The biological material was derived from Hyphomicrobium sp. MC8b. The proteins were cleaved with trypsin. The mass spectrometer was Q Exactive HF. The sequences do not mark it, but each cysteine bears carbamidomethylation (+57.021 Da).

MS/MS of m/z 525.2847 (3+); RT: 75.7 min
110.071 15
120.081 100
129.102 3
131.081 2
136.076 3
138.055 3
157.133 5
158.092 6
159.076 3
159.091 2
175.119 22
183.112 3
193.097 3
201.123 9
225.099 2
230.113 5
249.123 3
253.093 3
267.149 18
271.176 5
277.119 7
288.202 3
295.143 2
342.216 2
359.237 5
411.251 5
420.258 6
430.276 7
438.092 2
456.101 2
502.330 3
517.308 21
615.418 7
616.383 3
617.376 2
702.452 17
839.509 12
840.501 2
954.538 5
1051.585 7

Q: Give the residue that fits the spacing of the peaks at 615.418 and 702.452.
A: Spacing 87.034 -> serine (S), residue mass 87.032.

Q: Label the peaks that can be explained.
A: 110.07 immonium H, 120.08 immonium F, 158.09 y1-NH3, 175.12 y1, 183.11 internal SL-H2O, 201.12 internal SL, 225.10 internal HS, 249.12 internal FE-CO, 253.09 internal DH, 267.15 a2, 271.18 y2-NH3, 277.12 internal FE, 288.20 y2, 295.14 b2, 411.25 y7-H2O++, 420.26 y7++, 502.33 y4, 615.42 y5, 702.45 y6, 839.51 y7, 954.54 y8, 1051.59 y9

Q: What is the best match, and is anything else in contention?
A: FFEVPDHSLLTLR
Estimated confidence: 0.99

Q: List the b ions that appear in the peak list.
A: b2.